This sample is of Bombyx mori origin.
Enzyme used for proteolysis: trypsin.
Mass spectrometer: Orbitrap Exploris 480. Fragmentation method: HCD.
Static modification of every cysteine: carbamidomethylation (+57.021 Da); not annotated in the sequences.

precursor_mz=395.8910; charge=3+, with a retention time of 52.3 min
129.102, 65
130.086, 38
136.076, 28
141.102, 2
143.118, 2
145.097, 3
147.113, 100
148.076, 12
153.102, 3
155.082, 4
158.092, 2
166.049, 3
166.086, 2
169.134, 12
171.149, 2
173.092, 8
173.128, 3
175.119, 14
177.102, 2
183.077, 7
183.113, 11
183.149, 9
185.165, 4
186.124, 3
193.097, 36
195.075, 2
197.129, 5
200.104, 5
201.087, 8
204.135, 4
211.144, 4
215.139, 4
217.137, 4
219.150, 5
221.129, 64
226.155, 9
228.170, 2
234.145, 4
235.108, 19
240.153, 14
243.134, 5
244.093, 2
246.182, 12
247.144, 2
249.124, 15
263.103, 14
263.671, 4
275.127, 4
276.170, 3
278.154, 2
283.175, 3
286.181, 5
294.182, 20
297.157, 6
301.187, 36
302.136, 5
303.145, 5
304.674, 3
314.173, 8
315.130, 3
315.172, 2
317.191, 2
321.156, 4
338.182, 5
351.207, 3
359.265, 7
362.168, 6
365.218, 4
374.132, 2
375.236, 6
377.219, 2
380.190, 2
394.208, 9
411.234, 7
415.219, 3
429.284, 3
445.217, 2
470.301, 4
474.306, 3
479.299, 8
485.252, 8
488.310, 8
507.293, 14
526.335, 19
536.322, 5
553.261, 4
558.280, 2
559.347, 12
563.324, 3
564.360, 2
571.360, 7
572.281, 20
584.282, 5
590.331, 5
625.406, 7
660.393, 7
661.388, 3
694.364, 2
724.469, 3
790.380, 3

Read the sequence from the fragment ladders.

The 3+ precursor at m/z 395.8910 corresponds to a neutral mass of 1184.651 Da.

Start at 19.018 (water plus a proton) and follow the y series from the C-terminus:
y1 147.113: +128.095 = K
y2 204.135: +57.022 = G
y3 301.187: +97.052 = P
y4 429.284: +128.097 = K
y5 526.335: +97.051 = P
y6 625.406: +99.071 = V
y7 724.469: +99.063 = V
Last y ion to whole peptide (MH+): 461.19 = unidentified residues

With a proton (1.007) as the starting point, the b ladder from the N-terminus reads:
b2 200.104: +199.097 = possibly A + Q
b3 315.130: +115.026 = D

Joining the ladders at b 315.130 and y 724.469: 147.07 = F

The steps fix [199.097]DFVVPKPGK, where a mass stands for residues that they leave open.

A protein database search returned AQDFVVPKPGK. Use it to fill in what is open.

199.097 = AQ (calculated 199.096)
Total: 1184.655 Da calculated, 1184.651 Da from the precursor.

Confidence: 0.99
Fragment ions: 129.102 is y_1-H2O; 130.086 is y_1-NH3; 147.113 is y_1; 183.077 is b_2-NH3; 186.124 is y_2-H2O; 200.104 is b_2; 204.135 is y_2; 263.671 is y_5++; 283.175 is y_3-H2O; 301.187 is y_3; 315.130 is b_3; 429.284 is y_4; 526.335 is y_5; 625.406 is y_6; 724.469 is y_7